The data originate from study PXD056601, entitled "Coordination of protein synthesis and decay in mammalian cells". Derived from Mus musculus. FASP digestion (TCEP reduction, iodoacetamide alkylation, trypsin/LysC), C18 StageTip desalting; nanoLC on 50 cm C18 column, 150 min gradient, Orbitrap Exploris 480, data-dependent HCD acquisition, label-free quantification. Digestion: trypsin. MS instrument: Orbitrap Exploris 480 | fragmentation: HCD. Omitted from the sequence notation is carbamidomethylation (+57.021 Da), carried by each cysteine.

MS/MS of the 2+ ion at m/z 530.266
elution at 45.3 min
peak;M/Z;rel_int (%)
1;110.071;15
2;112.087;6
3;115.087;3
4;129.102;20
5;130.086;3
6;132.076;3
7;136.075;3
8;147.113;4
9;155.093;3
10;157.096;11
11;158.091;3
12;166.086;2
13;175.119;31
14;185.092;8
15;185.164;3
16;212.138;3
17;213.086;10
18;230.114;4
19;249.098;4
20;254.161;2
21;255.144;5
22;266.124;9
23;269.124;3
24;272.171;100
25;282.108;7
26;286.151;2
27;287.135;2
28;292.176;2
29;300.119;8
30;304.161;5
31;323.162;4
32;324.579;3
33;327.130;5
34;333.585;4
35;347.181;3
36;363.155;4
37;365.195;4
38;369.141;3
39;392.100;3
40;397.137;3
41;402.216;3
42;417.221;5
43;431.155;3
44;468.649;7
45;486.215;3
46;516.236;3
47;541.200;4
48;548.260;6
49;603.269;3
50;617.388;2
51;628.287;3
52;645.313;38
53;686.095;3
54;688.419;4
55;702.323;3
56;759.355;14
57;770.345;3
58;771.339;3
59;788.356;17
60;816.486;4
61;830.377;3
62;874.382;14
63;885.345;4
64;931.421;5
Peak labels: 112.087 (R-NH3 immonium) | 158.091 (y1-NH3) | 175.119 (y1) | 212.138 (b2-H2O) | 254.161 (y2-H2O) | 255.144 (y2-NH3) | 272.171 (y2) | 431.155 (internal-WED) | 516.236 (y4) | 702.323 (y5) | 770.345 (b6-H2O) | 788.356 (b6) | 830.377 (y6) | 931.421 (y7)
Matches:
1. KTQWEDPR (confident, 99%)
PTMs: none; Theoretical neutral mass: 1058.5145 Da; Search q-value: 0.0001; Source protein: E3 ubiquitin-protein ligase NEDD4 (Nedd4, P46935); Residues: 485-492; Species: Mus musculus; Neutral mass: 1058.517 Da; Order not fixed by the main ion series: E5-D6
Likely co-fragmented peptide: SPDNPMNQR, 2+, precursor 529.74. Ions: 185.092 (b2) | 300.119 (b3) | 417.221 (y3) | 548.260 (y4) | 645.313 (y5) | 759.355 (y6) | 874.382 (y7)